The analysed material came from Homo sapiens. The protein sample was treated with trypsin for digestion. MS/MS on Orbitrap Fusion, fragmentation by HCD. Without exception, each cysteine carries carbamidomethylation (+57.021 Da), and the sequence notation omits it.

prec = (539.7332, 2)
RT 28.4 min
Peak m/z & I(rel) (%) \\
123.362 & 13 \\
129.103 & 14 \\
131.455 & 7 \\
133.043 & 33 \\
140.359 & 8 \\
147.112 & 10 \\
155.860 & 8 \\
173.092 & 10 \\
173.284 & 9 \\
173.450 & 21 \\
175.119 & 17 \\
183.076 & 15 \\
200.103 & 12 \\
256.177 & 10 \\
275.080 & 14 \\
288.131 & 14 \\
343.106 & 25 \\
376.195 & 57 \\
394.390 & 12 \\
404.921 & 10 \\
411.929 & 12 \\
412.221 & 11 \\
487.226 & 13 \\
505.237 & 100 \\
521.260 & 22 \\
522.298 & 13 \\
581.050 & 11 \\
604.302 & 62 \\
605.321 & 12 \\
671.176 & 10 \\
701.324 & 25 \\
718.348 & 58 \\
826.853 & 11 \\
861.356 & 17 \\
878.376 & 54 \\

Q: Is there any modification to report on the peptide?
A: Negative.

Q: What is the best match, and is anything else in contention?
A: EACNVESNR
Match confidence: 0.99

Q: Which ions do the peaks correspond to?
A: 133.043 = imm C(cam), 173.092 = a2, 175.119 = y1, 183.076 = b2-H2O, 275.080 = int(CN), 343.106 = b3-H2O, 376.195 = y3, 487.226 = y4-H2O, 505.237 = y4, 604.302 = y5, 701.324 = y6-NH3, 718.348 = y6, 861.356 = y7-NH3, 878.376 = y7

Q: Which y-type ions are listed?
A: y1, y3, y4, y5, y6 and y7.

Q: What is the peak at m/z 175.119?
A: Peak at m/z 175.119, assigned y1: the last residue (R), charge 1+.

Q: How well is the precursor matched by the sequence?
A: The calculated m/z equals 539.7327; accordingly, the error equals +0.9 ppm.